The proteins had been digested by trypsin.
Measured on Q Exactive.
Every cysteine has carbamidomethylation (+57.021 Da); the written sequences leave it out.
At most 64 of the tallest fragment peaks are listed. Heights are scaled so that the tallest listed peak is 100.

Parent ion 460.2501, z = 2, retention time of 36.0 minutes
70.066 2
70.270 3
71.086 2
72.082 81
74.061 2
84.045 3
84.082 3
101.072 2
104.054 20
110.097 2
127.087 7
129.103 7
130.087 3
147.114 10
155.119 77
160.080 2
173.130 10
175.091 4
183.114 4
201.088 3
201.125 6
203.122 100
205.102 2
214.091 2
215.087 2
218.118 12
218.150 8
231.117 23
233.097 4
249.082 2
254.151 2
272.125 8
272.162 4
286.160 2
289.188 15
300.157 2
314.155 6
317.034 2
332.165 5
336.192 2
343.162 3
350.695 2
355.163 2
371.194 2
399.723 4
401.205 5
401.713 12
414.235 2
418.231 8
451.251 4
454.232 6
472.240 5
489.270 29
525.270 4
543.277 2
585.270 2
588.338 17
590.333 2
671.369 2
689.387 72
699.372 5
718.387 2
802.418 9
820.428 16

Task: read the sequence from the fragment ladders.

Precursor m/z 460.2501 at 2+ works out to 918.486 Da neutral mass.

The y series goes from the C-terminus, and its starting value is water plus a proton (19.018):
y1 147.114: +128.096 = K
y2 218.150: +71.036 = A
y3 289.188: +71.038 = A
y4 418.231: +129.043 = E
y5 489.270: +71.039 = A
y6 588.338: +99.068 = V
y7 689.387: +101.049 = T
y8 820.428: +131.041 = M
Spacing between the final y ion and MH+: 99.06 = V

b series, read from the N-terminus, starting from a proton (1.007):
b2 231.117: +230.110 = maybe E + T, or M + V; order not shown
b3 332.165: +101.048 = T

It matches VMTVAEAAK, which is 918.484 Da by calculation.

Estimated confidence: 99%
Fragment annotation: 147.114 [y1]; 218.150 [y2]; 289.188 [y3]; 418.231 [y4]; 489.270 [y5]; 588.338 [y6]; 689.387 [y7]; 820.428 [y8]; 231.117 [b2]; 332.165 [b3]; 129.103 [y1-H2O]; 130.087 [y1-NH3]; 201.125 [y2-NH3]; 272.162 [y3-NH3]; 401.205 [y4-NH3]; 472.240 [y5-NH3]; 286.160 [y6-NH3²⁺]; 671.369 [y7-H2O]; 336.192 [y7-H2O²⁺]; 802.418 [y8-H2O]; 401.713 [y8-H2O²⁺]; 314.155 [b3-H2O]; 203.122 [a2]; 451.251 [p-H2O²⁺]; 201.088 [internal-AE]; 205.102 [internal-MT-CO]; 215.087 [internal-MT-H2O]; 233.097 [internal-MT]; 272.125 [internal-AEA]; 300.157 [internal-VAE]; 343.162 [internal-AEAA]; 371.194 [internal-VAEA]; 72.082 [imm V]; 74.061 [imm T]; 84.045 [imm E-H2O]; 84.082 [imm K-NH3]; 104.054 [imm M]